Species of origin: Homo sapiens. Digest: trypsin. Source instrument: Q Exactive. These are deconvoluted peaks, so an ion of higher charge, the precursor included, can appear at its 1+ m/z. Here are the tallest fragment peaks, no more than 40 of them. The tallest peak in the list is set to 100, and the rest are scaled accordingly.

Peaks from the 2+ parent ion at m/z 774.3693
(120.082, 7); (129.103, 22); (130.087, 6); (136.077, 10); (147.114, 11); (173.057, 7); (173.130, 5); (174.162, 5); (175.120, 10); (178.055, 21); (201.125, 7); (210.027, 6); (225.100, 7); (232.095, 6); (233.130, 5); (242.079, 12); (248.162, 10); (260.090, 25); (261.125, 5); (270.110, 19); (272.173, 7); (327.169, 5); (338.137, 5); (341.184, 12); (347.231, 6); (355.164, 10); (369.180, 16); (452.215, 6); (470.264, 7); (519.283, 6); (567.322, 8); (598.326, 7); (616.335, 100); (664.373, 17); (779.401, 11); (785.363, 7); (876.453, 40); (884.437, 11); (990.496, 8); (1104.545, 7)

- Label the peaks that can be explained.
  147.114 → y1 +K
248.162 → y2 +T
347.231 → y3 +V
519.283 → y5 +GD
616.335 → y6 +P
779.401 → y7 +Y
876.453 → y8 +P
990.496 → y9 +N
1104.545 → y10 +N
173.057 → b2 +DG
260.090 → b3 +S
129.103 → y1-18
130.087 → y1-17
598.326 → y6-18
242.079 → b3-18
355.164 → b4-18
232.095 → a3
173.130 → internal SL-28
201.125 → internal SL
233.130 → internal PY-28
261.125 → internal PY
270.110 → internal PGD
369.180 → internal PGDV
136.077 → immonium Y

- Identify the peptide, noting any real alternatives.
  1. DGSLANNPYPGDVTK, confident, 99%

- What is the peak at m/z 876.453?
  At m/z 876.453: y8, corresponding to the last 8 residues (PYPGDVTK), charge 1+.

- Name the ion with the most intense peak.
  The peak at m/z 616.335 comes from y6, that is, the last 6 residues (PGDVTK), charge 1+.

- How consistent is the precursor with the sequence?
  m/z (calc) = 774.3705; error = -1.5 ppm.

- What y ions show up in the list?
  y1, y2, y3, y5, y6, y7, y8, y9 and y10.